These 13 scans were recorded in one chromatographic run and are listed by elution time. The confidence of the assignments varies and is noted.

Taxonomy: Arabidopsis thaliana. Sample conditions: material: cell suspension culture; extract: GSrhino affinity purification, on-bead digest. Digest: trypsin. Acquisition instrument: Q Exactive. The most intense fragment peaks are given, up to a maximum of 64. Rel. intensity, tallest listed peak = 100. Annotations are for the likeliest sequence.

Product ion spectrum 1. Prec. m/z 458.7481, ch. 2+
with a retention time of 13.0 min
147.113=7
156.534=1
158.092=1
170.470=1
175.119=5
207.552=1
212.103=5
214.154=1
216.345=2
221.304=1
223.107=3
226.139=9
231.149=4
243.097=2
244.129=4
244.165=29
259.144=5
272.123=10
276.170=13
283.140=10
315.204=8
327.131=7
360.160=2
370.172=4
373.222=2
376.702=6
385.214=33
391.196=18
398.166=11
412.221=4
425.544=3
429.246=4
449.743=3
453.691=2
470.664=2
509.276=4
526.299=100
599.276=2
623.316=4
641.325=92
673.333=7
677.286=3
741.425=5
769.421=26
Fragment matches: 147.11: y1 +K, 244.17: y2 +P, 212.10: b2 +NP, 327.13: b3 +D, 398.17: b4 +A, 673.33: b6 +FK, 370.17: a4, 449.74: precursor-H2O++
Plausible peptides:
#1 NPDAFKPK	55%

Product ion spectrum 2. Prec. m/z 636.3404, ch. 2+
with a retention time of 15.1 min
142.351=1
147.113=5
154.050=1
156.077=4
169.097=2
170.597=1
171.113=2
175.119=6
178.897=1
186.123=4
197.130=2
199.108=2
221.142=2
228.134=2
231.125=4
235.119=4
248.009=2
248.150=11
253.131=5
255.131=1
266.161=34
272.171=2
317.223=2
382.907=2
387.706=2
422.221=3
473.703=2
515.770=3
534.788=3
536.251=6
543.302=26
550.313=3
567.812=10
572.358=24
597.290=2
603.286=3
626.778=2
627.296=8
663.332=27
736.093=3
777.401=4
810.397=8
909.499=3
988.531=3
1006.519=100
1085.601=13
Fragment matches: 147.11: y1 +K, 422.22: y4 +SST, 663.33: y7 +PGS, 810.40: y8 +F, 1006.52: y10 +PV, 567.81: y11++ +K, 266.16: b2 +HK, 248.15: b2-H2O, 197.13: int. PV
Plausible peptides:
#1 HKPVFPGSSSTK	90%
Theoretical neutral mass: 1270.6670 Da | Mass error: -0.6 ppm | Cleavages seen: 6 of 11 | Stretches of unproven order: P3-V4, P6-S8, S9-T11

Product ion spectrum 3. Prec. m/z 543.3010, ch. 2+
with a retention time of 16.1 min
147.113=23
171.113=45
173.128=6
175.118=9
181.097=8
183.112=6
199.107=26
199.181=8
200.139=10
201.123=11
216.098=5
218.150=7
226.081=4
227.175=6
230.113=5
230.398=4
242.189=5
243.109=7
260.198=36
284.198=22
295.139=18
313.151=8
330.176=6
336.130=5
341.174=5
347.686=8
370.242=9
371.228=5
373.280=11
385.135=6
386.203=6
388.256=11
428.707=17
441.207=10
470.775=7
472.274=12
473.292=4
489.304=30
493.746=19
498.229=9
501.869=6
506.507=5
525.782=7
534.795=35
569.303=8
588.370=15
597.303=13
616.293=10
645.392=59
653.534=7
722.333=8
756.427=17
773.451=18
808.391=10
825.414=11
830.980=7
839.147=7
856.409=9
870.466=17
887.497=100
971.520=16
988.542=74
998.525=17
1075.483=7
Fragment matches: 147.11: y1 +K, 260.20: y2 +L, 388.26: y3 +Q, 489.30: y4 +T, 588.37: y5 +V, 645.39: y6 +G, 773.45: y7 +Q, 887.50: y8 +N, 988.54: y9 +T, 199.11: b2 +PT, 313.15: b3 +N, 441.21: b4 +Q, 498.23: b5 +G, 597.30: b6 +V, 242.19: y2-H2O, 370.24: y3-H2O, 371.23: y3-NH3, 472.27: y4-NH3, 756.43: y7-NH3, 870.47: y8-NH3, 971.52: y9-NH3, 181.10: b2-H2O, 295.14: b3-H2O, 808.39: b8-H2O, 171.11: a2, 569.30: a6, 534.80: precursor-NH3++, 173.13: int. VT-CO, 183.11: int. VT-H2O, 201.12: int. VT, 216.10: int. TN, 230.11: int. TQ, 243.11: int. NQ, 386.20: int. QGVT
Plausible peptides:
#1 PTNQGVTQLK	90%
Theoretical neutral mass: 1084.5877 Da | Mass error: -0.2 ppm | Cleavages seen: 9 of 9 | Stretches of unproven order: none

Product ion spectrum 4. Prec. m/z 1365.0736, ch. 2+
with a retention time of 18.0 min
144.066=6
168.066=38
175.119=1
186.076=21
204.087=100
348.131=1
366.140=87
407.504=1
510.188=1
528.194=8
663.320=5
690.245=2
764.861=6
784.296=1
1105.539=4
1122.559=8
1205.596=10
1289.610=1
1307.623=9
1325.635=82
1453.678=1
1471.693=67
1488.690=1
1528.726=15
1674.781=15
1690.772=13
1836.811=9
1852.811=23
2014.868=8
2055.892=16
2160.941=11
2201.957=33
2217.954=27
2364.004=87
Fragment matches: nothing assigned
Plausible peptides: no reliable match

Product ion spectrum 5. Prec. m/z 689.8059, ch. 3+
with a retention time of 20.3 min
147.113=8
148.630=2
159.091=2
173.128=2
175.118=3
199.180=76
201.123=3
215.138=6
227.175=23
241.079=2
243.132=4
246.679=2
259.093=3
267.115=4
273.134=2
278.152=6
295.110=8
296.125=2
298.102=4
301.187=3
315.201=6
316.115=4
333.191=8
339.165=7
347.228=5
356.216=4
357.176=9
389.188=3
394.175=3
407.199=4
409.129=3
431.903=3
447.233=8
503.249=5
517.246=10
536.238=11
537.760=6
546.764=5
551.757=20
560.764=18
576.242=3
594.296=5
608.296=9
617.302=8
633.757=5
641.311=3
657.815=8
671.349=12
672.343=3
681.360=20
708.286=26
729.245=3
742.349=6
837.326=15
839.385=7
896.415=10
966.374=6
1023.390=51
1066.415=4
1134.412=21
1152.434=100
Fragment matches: nothing assigned
Plausible peptides: unidentified

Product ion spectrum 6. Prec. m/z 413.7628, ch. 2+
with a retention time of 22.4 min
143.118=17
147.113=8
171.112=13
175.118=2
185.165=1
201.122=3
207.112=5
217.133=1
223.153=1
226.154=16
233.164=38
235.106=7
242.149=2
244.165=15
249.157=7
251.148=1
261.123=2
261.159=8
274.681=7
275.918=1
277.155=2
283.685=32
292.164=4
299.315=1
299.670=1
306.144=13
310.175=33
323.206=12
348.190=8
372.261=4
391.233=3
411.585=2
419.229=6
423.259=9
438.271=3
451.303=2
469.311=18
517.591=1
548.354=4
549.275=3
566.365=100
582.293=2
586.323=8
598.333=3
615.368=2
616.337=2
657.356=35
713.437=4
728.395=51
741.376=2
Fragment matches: nothing assigned
Plausible peptides: no reliable match

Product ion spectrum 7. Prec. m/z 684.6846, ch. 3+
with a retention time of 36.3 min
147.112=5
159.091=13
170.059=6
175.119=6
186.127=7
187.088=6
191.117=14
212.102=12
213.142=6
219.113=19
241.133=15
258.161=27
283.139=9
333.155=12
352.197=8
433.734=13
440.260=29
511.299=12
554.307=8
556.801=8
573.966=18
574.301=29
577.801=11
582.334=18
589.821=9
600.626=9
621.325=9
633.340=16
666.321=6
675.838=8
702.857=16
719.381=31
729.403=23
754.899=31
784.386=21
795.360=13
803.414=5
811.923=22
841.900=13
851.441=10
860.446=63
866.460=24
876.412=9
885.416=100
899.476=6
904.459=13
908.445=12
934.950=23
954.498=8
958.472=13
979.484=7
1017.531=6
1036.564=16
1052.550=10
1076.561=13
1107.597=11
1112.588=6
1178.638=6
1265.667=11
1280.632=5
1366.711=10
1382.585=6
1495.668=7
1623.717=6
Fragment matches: nothing assigned
Plausible peptides: unidentified

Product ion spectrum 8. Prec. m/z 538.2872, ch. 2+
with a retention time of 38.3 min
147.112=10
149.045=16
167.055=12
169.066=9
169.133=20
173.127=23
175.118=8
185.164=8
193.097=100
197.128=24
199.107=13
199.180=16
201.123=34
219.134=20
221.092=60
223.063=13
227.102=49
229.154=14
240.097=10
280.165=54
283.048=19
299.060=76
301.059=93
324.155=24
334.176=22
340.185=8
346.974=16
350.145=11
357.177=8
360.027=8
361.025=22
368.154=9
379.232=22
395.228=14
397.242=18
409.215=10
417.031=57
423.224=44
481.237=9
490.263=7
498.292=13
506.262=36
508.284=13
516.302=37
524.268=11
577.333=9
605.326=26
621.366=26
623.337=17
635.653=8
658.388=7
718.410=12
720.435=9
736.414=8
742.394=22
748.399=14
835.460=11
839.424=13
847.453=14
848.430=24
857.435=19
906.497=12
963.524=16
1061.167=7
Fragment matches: nothing assigned
Plausible peptides: none found

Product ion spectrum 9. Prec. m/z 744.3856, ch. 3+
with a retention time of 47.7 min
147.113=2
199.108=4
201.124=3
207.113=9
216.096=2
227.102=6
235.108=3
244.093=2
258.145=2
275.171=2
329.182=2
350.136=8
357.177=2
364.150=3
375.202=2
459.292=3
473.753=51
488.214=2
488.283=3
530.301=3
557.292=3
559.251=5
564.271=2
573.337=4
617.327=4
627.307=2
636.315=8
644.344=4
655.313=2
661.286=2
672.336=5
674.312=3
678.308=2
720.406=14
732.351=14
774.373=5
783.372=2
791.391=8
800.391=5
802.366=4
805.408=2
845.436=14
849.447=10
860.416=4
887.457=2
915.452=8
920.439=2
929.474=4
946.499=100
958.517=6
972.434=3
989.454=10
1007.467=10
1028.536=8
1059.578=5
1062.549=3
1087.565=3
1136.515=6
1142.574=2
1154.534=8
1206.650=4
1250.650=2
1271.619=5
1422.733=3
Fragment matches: nothing assigned
Plausible peptides: none found

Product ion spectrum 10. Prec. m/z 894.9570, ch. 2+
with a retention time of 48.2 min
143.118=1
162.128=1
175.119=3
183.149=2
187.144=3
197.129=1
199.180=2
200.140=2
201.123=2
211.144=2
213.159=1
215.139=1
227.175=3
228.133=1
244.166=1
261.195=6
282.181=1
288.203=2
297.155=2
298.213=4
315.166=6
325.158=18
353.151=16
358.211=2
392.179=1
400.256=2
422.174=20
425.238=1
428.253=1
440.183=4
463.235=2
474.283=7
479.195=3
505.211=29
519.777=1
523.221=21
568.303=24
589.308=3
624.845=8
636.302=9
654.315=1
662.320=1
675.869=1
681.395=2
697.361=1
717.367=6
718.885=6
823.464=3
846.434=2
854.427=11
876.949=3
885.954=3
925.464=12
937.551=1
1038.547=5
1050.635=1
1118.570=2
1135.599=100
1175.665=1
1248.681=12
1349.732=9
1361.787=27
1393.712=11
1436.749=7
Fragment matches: nothing assigned
Plausible peptides: no confident match

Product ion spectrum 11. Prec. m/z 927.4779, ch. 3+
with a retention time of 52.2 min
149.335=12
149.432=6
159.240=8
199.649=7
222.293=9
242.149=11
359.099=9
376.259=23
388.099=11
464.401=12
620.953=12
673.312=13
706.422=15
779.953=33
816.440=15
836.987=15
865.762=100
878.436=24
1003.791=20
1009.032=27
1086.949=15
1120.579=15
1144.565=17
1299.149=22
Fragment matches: nothing assigned
Plausible peptides: no peptide assigned

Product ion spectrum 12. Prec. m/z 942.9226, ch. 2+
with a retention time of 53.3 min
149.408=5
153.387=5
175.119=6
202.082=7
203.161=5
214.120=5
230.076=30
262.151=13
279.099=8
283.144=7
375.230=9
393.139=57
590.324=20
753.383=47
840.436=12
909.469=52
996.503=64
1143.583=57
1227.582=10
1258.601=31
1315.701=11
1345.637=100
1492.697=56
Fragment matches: nothing assigned
Plausible peptides: unidentified

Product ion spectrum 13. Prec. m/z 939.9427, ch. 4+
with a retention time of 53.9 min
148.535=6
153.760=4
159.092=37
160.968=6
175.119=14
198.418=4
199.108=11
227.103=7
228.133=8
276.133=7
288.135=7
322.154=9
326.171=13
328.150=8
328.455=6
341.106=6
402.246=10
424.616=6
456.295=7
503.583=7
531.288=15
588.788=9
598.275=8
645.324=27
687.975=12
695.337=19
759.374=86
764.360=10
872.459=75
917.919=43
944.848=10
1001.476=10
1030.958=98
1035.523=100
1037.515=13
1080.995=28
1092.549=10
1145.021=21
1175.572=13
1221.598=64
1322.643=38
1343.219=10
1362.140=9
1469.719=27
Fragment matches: nothing assigned
Plausible peptides: unidentified